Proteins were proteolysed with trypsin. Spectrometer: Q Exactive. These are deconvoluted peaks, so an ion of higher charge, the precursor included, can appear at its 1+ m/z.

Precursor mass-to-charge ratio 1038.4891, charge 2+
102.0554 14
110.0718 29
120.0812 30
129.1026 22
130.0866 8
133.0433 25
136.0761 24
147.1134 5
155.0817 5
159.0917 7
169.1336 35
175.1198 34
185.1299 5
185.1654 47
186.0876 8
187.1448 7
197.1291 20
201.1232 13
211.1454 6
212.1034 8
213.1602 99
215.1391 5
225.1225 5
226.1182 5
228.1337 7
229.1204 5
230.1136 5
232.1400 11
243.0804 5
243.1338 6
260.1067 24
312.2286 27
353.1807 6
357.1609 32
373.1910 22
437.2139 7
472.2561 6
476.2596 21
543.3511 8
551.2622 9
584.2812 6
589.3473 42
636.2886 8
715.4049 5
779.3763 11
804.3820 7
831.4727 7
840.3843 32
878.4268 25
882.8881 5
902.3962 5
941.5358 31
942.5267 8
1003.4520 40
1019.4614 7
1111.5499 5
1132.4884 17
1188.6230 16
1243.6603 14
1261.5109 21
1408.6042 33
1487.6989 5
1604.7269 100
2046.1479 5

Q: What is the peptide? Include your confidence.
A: LVVC(cam)PVFEEYGFC(cam)PFGR
Est. probability: 99%

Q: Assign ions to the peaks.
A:
  175.1198 y1
  232.1400 y2
  476.2596 y4
  636.2886 y5
  840.3843 y7
  1003.4520 y8
  1132.4884 y9
  1261.5109 y10
  1408.6042 y11
  1604.7269 y13
  882.8881 y14^2+
  213.1602 b2
  312.2286 b3
  472.2561 b4
  185.1654 a2
  169.1336 internal PV-CO
  197.1291 internal PV
  260.1067 internal VC(cam)
  357.1609 internal VC(cam)P
  102.0554 imm(E)
  120.0812 imm(F)
  133.0433 imm(C(cam))
  136.0761 imm(Y)

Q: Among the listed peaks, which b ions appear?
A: b2, b3 and b4.

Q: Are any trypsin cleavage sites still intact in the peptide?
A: The peptide contains none.

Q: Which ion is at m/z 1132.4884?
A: m/z: 1132.4884 | Ion: y9 | Description: the last 9 residues (EYGFCPFGR), charge 1+